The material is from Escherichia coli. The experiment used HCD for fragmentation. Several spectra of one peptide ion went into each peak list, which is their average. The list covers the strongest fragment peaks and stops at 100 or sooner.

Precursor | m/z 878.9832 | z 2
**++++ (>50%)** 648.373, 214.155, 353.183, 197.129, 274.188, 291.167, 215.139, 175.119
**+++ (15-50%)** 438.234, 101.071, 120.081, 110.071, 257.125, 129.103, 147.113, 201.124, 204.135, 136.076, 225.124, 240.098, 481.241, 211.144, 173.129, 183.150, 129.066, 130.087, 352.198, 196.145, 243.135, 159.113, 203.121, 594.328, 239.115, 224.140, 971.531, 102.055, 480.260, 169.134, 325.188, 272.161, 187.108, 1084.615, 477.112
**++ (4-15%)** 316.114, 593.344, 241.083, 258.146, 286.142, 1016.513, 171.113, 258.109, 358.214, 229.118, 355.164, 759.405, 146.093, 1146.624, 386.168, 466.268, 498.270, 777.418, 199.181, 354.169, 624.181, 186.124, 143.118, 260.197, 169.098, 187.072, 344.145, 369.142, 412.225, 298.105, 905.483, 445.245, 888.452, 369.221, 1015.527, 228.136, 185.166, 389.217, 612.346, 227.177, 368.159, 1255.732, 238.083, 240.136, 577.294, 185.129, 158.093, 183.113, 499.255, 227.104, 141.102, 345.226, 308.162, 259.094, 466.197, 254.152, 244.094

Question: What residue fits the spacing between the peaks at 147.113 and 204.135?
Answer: A difference of 57.022 is observed; it matches glycine (G), residue mass 57.021.

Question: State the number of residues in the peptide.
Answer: It contains 15 residues.

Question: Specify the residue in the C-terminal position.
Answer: Lysine, written K.

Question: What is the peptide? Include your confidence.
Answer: QIQQLLQQEPLFSGK [almost certain, 98%]

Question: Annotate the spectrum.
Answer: 101.07 a1; 102.06 imm. E; 120.08 imm. F; 129.10 y1-H2O; 130.09 y1-NH3; 147.11 y1; 186.12 y2-H2O; 187.11 y2-NH3; 204.14 y2; 214.16 a2; 224.14 b2-H2O; 225.12 b2-NH3; 291.17 y3; 352.20 b3-H2O; 353.18 b3-NH3; 355.16 internal QEP; 358.21 internal PLF; 368.16 internal QQE-H2O; 386.17 internal QQE; 389.22 y7++; 438.23 y4; 445.25 internal PLFS; 480.26 b4-H2O; 481.24 b4-NH3; 498.27 b4; 499.26 internal LQQE; 593.34 b5-H2O; 594.33 b5-NH3; 648.37 y6; 759.41 y7-H2O; 777.42 y7; 888.45 y8-NH3; 905.48 y8; 1015.53 y9-H2O; 1016.51 y9-NH3; 1146.62 y10

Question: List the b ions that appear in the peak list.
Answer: b4.

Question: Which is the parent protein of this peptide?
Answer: Flagellar assembly protein FliH (fliH, P31068), residues 146 to 160.

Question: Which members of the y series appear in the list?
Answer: y1, y2, y3, y4, y6, y7, y8 and y10.